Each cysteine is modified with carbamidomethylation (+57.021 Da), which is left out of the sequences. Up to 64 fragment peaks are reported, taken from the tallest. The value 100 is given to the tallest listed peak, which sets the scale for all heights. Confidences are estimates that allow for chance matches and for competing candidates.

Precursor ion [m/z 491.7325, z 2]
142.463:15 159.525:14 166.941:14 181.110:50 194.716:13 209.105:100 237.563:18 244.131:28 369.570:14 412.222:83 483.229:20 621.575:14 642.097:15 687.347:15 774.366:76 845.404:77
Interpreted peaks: y2 +D[Dehydrated]K = 244.131; y4 +PA = 412.222; y8 = 774.366; y9 +A = 845.404; b2 +HA = 209.105; a2 = 181.110
Plausible peptides:
1. HASTSSPAD[Dehydrated]K, 30%
Measured neutral mass: 981.450 Da

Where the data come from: Proteins were digested with trypsin. Setup: Orbitrap Exploris 480, HCD.